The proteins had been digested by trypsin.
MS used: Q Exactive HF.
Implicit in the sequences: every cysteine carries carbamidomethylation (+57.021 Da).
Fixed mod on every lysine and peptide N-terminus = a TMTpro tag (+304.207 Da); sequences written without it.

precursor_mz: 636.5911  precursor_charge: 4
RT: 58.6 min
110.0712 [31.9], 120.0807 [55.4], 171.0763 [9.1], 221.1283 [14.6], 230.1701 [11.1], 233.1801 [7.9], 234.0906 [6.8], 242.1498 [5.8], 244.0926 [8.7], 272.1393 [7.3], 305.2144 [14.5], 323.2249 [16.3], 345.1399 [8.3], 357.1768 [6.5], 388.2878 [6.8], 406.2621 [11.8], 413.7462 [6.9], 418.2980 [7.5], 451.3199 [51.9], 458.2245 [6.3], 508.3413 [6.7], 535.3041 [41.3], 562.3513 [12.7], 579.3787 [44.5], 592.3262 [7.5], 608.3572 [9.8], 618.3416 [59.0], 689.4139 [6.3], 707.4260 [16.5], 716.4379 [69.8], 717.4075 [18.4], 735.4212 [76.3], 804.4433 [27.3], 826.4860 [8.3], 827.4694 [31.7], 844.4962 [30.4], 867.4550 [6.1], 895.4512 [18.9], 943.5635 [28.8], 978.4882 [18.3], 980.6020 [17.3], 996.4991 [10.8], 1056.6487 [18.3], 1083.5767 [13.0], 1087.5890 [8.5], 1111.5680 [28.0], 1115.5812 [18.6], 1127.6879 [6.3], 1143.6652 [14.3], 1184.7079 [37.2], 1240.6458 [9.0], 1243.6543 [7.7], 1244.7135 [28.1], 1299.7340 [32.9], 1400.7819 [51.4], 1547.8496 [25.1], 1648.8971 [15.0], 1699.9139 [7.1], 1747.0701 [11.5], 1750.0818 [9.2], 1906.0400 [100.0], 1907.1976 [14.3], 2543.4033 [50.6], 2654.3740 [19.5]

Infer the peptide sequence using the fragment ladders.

Converting the precursor at m/z 636.5911 (4+) to neutral mass gives 2542.335 Da.

Starting from water plus a proton (19.018), the y series reads from the C-terminus:
y1 451.3199: +432.3021 = K(+304.21)
y2 579.3787: +128.0588 = Q
y3 716.4379: +137.0592 = H
y4 844.4962: +128.0583 = Q
y5 943.5635: +99.0673 = V
y6 1056.6487: +113.0852 = L/I
y7 1127.6879: +71.0392 = A
y8 1184.7079: +57.0200 = G
y9 1299.7340: +115.0261 = D
y10 1400.7819: +101.0479 = T
y11 1547.8496: +147.0677 = F
y12 1648.8971: +101.0475 = T
From the final y ion to the full peptide (MH+): 894.45 = residues left unassigned

Reading from the N-terminal end, the b series starts at a proton (1.007):
b1 406.2621: +405.2548 = T with the terminal +304.21
b2 535.3041: +129.0420 = E
b4 735.4212: +200.1171 = tentatively L/I + S, or T + V, order unknown
b5 895.4512: +160.0300 = C(+57.02)
b6 996.4991: +101.0479 = T

So far the sequence reads TE(200.1171 Da)CTFTDGALVQHQK, with masses in place of the unread parts. L is written for L/I.

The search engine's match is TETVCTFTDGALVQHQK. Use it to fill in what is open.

- TV: calculated 200.116, observed 200.1171
Total: 2542.335 Da calculated, 2542.335 Da from the precursor.

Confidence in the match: confident
Marked peaks: 110.0712: imm. H | 120.0807: imm. F | 242.1498: GAL internal | 244.0926: DGA internal | 305.2144: tag ion | 345.1399: TDGA internal | 357.1768: DGAL internal | 406.2621: b1 | 451.3199: y1 | 535.3041: b2 | 562.3513: y2-NH3 | 579.3787: y2 | 608.3572: a3 | 618.3416: b3-H2O | 707.4260: a4 | 716.4379: y3 | 717.4075: b4-H2O | 735.4212: b4 | 826.4860: y4-H2O | 827.4694: y4-NH3 | 844.4962: y4 | 867.4550: a5 | 895.4512: b5 | 943.5635: y5 | 978.4882: b6-H2O | 996.4991: b6 | 1056.6487: y6 | 1127.6879: y7 | 1184.7079: y8 | 1299.7340: y9 | 1400.7819: y10 | 1547.8496: y11 | 1648.8971: y12